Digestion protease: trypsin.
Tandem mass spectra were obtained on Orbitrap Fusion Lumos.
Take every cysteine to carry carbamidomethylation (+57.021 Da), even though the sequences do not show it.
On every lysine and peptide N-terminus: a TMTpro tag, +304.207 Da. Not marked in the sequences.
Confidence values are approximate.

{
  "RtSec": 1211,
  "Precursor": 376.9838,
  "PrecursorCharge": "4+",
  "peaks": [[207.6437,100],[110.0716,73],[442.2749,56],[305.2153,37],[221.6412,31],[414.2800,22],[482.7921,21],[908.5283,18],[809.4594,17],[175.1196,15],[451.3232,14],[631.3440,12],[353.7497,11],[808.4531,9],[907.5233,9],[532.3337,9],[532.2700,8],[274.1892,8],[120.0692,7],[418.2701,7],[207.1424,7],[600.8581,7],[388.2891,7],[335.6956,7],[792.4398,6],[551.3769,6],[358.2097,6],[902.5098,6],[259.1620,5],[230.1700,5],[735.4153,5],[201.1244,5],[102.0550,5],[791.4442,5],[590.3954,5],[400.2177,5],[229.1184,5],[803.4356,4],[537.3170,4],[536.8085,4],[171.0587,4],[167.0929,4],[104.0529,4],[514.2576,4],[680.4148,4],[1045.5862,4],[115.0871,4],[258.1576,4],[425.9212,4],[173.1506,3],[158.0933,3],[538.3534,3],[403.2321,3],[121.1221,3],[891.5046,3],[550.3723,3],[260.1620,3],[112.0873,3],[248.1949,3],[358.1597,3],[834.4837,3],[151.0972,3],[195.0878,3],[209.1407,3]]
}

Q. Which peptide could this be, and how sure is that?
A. HVEEVRK, probability 99%

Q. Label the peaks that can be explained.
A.
mz,ion
451.3232,y1
353.7497,y3²⁺
418.2701,y4²⁺
482.7921,y5²⁺
532.3337,y6²⁺
442.2749,b1
221.6412,b1²⁺
335.6956,b3²⁺
400.2177,b4²⁺
590.3954,y2-NH3
414.2800,a1
358.1597,int. VEE
102.0550,imm(E)
110.0716,imm(H)
112.0873,imm(R-NH3)
305.2153,tag ion